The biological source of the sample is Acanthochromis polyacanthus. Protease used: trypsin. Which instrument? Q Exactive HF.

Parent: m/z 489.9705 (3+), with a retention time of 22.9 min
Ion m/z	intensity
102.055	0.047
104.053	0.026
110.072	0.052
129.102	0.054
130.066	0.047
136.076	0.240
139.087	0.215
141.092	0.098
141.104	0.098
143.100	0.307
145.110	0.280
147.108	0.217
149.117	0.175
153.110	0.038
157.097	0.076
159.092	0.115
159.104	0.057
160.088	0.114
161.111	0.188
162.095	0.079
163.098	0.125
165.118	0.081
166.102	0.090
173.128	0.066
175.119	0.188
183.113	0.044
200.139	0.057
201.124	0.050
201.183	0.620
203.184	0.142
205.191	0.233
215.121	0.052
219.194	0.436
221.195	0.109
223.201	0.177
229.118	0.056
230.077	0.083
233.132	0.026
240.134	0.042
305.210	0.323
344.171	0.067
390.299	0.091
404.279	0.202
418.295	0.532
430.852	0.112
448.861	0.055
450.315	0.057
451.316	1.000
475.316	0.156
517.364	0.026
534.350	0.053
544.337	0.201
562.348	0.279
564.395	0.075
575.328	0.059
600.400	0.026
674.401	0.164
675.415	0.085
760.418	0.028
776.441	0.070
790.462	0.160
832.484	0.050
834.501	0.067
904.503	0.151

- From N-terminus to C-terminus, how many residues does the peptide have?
  Residues: 8.

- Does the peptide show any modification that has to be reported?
  Yes. Modification list: an iTRAQ 8-plex tag on the N-terminus and an iTRAQ 8-plex tag on K8.

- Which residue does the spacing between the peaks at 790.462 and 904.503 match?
  It works out to 114.041, which fits asparagine (N) (residue mass 114.043).

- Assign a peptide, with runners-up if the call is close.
  [iTRAQ8plex]-IGSIDNIK[iTRAQ8plex], probability 0.99

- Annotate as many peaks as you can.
  305.210 (cleaved tag); 390.299 (a1); 418.295 (b1); 451.316 (y1); 475.316 (b2); 534.350 (a3); 544.337 (b3-H2O); 562.348 (b3); 564.395 (y2); 776.441 (y4-NH3); 790.462 (b5); 904.503 (b6)

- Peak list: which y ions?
  y1 and y2.

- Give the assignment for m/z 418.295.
  The peak at m/z 418.295 is assigned to b1, which represents the first residue (I), charge 1+.

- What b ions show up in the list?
  b1, b2, b3, b5 and b6.